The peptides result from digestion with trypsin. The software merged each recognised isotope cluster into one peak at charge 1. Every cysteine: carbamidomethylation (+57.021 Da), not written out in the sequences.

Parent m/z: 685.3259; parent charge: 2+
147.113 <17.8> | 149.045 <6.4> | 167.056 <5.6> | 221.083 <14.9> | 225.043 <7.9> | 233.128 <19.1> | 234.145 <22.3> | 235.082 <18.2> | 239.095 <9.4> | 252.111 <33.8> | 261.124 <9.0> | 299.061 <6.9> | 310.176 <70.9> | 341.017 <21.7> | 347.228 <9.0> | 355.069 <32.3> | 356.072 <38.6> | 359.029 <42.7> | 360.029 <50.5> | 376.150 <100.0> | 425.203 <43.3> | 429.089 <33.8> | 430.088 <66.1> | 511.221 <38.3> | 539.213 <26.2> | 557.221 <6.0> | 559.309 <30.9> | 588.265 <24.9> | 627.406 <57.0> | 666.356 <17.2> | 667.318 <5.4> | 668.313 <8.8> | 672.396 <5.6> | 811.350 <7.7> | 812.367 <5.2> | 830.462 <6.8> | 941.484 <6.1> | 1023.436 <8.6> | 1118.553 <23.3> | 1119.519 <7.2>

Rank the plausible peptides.
NHCQGTLPDISK
Confidence in the match: fairly high, 90%
Could also be: none in contention

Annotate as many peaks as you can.
147.113,y1
234.145,y2
235.082,b2-NH3
252.111,b2
347.228,y3
559.309,y5
672.396,y6
811.350,b7
830.462,y8
941.484,y9-NH3
1023.436,b9
1118.553,y10

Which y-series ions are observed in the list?
y1, y2, y3, y5, y6, y8 and y10.